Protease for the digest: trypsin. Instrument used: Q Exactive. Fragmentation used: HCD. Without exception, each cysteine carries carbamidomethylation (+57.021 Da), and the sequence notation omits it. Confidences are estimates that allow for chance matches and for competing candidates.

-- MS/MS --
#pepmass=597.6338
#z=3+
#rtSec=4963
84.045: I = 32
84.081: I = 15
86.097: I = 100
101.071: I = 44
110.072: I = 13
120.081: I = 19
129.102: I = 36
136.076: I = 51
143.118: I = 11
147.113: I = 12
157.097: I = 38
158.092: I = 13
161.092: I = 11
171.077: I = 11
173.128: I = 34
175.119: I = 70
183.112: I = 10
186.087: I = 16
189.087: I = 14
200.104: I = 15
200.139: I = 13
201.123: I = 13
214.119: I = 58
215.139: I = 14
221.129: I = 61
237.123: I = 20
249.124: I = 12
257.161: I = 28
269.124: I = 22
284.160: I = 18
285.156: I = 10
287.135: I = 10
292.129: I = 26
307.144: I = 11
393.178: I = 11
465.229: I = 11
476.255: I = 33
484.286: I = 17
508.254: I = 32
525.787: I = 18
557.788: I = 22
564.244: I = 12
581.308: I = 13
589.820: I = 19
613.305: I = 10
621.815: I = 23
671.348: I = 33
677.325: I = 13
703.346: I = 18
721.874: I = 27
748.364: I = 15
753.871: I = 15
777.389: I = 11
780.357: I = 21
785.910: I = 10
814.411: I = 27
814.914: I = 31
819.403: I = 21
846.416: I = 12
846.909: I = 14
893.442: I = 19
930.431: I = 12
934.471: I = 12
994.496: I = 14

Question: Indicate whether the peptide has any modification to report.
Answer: Yes, as follows: oxidation on M10.

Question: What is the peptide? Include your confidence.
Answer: VGGATYQVPM[Oxidation]EVRPDR, 0.99

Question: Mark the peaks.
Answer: 84.045 = E-H2O immonium; 101.071 = Q immonium; 129.102 = a2; 136.076 = Y immonium; 157.097 = b2; 158.092 = y1-NH3; 175.119 = y1; 186.087 = int GGA; 214.119 = b3; 257.161 = a4; 285.156 = b4; 287.135 = int GGAT; 393.178 = int TYQ; 476.255 = y8-CH4SO(2+); 508.254 = y8(2+); 525.787 = y9-CH4SO(2+); 557.788 = y9(2+); 589.820 = y10-CH4SO(2+); 613.305 = y10-NH3(2+); 621.815 = y10(2+); 671.348 = y11-CH4SO(2+); 677.325 = b7; 703.346 = y11(2+); 721.874 = y12-CH4SO(2+); 753.871 = y12(2+); 814.411 = y15-CH4SO(2+); 814.914 = y15-CH4SO(2+) isotope; 846.416 = y15(2+)

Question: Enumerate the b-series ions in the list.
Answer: b2, b3, b4 and b7.

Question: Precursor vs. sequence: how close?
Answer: A theoretical m/z of 597.6333 puts the error at +0.8 ppm.

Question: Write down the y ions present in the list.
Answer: y1, y8, y9, y10, y11, y12 and y15.